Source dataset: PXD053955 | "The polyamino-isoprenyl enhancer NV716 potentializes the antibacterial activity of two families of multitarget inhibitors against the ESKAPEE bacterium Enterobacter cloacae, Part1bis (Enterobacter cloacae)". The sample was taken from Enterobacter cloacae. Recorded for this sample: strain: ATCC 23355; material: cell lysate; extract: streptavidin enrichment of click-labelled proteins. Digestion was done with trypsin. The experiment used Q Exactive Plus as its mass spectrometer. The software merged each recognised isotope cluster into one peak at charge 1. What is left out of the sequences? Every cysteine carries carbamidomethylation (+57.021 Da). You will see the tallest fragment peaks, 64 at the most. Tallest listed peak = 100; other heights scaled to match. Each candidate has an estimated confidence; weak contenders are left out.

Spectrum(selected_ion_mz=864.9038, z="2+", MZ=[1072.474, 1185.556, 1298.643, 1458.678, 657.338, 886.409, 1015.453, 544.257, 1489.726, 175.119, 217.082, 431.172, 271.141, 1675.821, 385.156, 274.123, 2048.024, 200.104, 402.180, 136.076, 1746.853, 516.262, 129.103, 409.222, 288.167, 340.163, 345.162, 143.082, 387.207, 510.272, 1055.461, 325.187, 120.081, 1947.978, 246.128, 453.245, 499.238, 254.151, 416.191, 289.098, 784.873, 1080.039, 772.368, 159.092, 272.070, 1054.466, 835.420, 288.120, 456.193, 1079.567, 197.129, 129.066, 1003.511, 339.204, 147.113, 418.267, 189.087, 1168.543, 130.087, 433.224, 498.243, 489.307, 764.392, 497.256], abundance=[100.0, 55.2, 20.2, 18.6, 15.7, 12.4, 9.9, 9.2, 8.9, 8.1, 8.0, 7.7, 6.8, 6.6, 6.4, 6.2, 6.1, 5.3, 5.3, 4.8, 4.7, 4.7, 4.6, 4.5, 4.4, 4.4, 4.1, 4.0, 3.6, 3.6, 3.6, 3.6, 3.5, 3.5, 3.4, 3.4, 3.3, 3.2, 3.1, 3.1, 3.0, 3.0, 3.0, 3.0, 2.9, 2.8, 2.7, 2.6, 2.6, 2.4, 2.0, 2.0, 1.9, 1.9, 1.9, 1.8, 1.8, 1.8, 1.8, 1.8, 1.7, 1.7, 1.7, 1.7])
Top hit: AAQCLIGENDFTSFR
Estimated probability: 50%
Not ruled out: AAQCLLGENDFTSFR (50%)
Precursor neutral mass: 1727.793 Da
Peak labels, taking the likeliest candidate: b10 1072.474, y10 1185.556, y11 1298.643, y12 1458.678, b6 657.338, y7 886.409, y8 1015.453, b5 544.257, y1 175.119, b4 431.172, b3 271.141, internal CL 274.123, internal AQ 200.104, internal QCL 402.180, a5 516.262, y3 409.222, b2 143.082, internal CLI 387.207, y4 510.272, b10-NH3 1055.461, F immonium 120.081, internal CL-CO 246.128, internal QC 289.098, y13-H2O++ 784.873, y6 772.368, b10-H2O 1054.466, internal TS 189.087, y10-NH3 1168.543